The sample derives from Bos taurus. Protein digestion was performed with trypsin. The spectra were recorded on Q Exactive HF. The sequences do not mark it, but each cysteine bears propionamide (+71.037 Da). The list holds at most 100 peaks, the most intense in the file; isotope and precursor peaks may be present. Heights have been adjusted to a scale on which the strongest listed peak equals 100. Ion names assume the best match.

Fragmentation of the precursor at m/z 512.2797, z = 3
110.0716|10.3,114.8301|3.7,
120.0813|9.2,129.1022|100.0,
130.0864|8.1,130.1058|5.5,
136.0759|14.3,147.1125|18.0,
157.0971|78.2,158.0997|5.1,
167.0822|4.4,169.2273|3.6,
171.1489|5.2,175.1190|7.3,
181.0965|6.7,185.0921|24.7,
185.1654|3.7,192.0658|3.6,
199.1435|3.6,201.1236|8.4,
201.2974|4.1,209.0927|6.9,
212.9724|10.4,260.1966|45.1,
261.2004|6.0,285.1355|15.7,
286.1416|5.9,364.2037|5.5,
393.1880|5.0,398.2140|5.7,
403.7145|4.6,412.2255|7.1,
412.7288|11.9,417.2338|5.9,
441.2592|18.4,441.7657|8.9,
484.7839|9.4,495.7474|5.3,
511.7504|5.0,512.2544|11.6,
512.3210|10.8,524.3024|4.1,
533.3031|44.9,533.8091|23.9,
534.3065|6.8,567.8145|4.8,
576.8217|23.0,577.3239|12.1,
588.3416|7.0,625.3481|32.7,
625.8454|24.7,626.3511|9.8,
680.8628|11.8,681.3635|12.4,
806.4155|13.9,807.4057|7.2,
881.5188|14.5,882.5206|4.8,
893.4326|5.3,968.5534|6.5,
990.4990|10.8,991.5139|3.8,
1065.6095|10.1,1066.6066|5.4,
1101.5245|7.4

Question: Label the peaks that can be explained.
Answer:
- 147.1125: y1 +K
- 260.1966: y2 +I
- 881.5188: y8
- 441.2592: y8(2+)
- 968.5534: y9 +S
- 484.7839: y9(2+)
- 1065.6095: y10 +P
- 533.3031: y10(2+)
- 576.8217: y11(2+) +S
- 625.3481: y12(2+) +P
- 417.2338: y12(3+)
- 157.0971: b2 +GV
- 130.0864: y1-NH3
- 524.3024: y10-H2O(2+)
- 567.8145: y11-H2O(2+)
- 680.8628: y13-H2O(2+)
- 129.1022: a2
- 167.0822: int PS-H2O
- 185.0921: int PS
- 286.1416: int GDI
- 130.1058: a2 iso1
- 158.0997: b2 iso1
- 261.2004: y2 iso1
- 533.8091: y10(2+) iso1
- 534.3065: y10(2+) iso2
- 577.3239: y11(2+) iso1
- 625.8454: y12(2+) iso1
- 626.3511: y12(2+) iso2
- 681.3635: y13-H2O(2+) iso1
- 882.5206: y8 iso1
- 1066.6066: y10 iso1

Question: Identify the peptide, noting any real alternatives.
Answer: GVEPSPSPVRPGDIK
Assignment confidence: 0.99